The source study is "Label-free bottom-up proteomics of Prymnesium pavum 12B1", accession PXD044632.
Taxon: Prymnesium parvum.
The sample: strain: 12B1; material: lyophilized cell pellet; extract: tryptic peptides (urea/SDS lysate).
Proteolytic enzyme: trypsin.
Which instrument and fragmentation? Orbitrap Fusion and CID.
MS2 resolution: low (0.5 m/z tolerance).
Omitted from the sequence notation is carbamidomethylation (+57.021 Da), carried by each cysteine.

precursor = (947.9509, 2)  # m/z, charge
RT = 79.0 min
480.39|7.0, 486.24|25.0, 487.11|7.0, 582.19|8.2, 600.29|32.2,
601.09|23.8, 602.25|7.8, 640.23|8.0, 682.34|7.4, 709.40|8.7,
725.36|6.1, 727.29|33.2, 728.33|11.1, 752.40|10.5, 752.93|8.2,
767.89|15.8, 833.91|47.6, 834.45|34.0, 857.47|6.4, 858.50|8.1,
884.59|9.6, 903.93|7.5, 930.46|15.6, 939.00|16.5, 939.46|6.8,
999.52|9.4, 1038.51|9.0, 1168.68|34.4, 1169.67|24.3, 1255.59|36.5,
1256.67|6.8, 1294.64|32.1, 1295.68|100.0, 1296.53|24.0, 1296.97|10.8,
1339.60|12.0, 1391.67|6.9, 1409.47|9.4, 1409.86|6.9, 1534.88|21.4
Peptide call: LDPQDASPDVELEPVDR - probable, 90%
Molecular formula: C80H127N21O32 | Calculated monoisotopic mass: 1893.8956 Da | Precursor mass error: -4.4 ppm | Protein match: N-acetyltransferase domain-containing protein (AB1Y20_003343, A0AB34JE80) | Taxon: Prymnesium parvum | Residues whose order the peaks leave open: L1-D2, P3-A6, P8-V10, L12-E13, P14-R17
Peak labels: 486.24 (y4); 728.33 (y6); 857.47 (y7); 1168.68 (y10); 1255.59 (y11); 833.91 (y15^2); 640.23 (b6); 727.29 (b7); 1038.51 (b10); 1409.47 (b13); 709.40 (b7-18); 1391.67 (b13-18); 939.00 (precursor-18^2); 487.11 (y4 isotope); 1169.67 (y10 isotope); 1256.67 (y11 isotope)